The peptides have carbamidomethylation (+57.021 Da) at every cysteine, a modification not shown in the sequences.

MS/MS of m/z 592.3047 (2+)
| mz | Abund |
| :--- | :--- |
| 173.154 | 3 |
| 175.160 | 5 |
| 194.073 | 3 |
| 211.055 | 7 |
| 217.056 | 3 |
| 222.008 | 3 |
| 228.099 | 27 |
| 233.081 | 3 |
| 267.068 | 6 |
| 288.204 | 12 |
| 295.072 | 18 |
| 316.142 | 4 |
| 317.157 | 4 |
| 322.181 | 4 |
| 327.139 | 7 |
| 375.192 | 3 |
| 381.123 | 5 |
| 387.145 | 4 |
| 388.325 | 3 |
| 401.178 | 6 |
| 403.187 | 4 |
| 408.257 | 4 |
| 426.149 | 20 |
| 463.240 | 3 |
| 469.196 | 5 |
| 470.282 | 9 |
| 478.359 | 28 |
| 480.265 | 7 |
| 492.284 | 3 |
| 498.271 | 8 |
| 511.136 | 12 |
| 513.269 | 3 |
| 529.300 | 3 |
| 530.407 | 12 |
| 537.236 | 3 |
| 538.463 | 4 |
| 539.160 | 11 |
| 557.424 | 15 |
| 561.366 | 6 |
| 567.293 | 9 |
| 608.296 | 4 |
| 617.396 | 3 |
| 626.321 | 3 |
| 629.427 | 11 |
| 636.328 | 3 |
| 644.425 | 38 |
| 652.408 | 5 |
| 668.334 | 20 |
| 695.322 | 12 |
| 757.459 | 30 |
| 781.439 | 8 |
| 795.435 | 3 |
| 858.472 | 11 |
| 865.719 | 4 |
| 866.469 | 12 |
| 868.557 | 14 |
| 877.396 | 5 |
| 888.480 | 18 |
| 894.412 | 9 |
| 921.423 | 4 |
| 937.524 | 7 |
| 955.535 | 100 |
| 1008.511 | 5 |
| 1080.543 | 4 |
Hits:
  SLDSLTSSAFR, probable, 90%
Modified residues: none | Molecular formula: C50H82N14O19 | Calculated monoisotopic mass: 1182.5881 Da | Precursor mass error: +5.7 ppm | Backbone bonds with an ion: 6 of 10 | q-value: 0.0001
Fragment ions:
  322.181 y2
  480.265 y4
  567.293 y5
  668.334 y6
  781.439 y7
  316.142 b3
  403.187 b4
  463.240 y4-NH3
  498.271 b5-H2O
  375.192 a4

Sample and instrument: The biological material was derived from Leishmania donovani. Sample conditions: strain: HU3; material: promastigote cells; time: mid-logarithmic growth phase; medium: RPMI with 10% fetal bovine serum and hemin. The peptides result from digestion with trypsin. Recorded on LTQ Orbitrap Velos.